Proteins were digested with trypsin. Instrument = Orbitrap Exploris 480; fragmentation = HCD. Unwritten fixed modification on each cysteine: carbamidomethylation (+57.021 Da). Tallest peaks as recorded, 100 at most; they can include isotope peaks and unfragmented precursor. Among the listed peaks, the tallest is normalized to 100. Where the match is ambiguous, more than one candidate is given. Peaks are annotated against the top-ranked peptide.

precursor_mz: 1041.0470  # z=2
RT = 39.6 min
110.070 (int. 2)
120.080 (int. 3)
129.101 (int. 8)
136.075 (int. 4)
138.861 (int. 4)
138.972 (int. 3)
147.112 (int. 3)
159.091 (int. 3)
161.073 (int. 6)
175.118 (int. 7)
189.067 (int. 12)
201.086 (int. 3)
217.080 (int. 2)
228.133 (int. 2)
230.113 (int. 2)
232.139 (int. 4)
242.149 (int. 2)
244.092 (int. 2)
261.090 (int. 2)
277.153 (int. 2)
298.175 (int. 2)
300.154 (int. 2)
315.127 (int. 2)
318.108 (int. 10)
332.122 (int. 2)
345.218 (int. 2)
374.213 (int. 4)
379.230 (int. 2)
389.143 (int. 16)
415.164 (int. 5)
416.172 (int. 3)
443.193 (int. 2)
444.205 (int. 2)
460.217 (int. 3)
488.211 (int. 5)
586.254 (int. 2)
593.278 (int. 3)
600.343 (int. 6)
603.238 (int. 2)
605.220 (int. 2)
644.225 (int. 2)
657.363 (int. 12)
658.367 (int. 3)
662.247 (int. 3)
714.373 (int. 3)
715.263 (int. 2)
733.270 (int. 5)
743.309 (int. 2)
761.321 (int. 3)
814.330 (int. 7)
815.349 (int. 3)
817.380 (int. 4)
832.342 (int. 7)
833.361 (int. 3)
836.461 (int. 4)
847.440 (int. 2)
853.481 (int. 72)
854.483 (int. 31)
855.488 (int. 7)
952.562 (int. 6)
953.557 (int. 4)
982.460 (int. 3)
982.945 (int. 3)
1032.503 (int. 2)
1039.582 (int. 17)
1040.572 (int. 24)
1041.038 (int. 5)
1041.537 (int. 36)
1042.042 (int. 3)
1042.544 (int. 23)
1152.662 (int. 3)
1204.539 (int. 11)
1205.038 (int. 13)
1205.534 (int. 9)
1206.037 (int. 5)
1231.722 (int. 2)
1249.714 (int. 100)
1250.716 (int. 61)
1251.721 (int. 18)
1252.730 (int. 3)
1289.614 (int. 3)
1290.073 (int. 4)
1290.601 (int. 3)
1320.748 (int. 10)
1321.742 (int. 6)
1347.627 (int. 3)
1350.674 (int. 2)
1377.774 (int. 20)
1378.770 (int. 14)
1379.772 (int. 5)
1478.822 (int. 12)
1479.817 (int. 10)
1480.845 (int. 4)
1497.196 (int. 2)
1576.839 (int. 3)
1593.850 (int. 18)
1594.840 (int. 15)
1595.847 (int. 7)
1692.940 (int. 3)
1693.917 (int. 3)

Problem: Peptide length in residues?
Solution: It has 22 residues.

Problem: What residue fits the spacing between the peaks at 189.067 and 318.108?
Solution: The spacing of 129.041 matches glutamate (E), whose residue mass is 129.043.

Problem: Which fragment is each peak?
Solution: y1 175.118, y2 232.139, y3 345.218, y6 600.343, y7 657.363, y9 853.481, y10 952.562, y12 1152.662, y13 1249.714, y14 1320.748, y15 1377.774, y16 1478.822, y17 1593.850, b2 189.067, b3 318.108, b4 389.143, b5 488.211, b6 603.238, b9 832.342, y9-NH3 836.461, y13-H2O 1231.722, y17-NH3 1576.839, b9-H2O 814.330, a2 161.073, a5 460.217, precursor-NH3^2+ 1032.503, EA internal 201.086, DT internal 217.080, TGA internal 230.113, ME internal 261.090, PIS internal 298.175, EAV internal 300.154, MEA internal 332.122, y7 iso1 658.367, y9 iso1 854.483, y9 iso2 855.488, y10 iso1 953.557, y13 iso1 1250.716, y13 iso2 1251.721, y13 iso3 1252.730, y14 iso1 1321.742, y15 iso1 1378.770, y15 iso2 1379.772, y16 iso1 1479.817, y17 iso1 1594.840, y17 iso2 1595.847

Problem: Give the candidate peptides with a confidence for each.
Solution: GMEAVDTGAPISVPVGPGTLGR (high)

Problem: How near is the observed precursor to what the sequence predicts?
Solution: theoretical_mz=1041.0384; error=+8.2 ppm.

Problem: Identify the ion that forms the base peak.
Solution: The peak at m/z 1249.714 is y13: the last 13 residues (PISVPVGPGTLGR), charge 1+.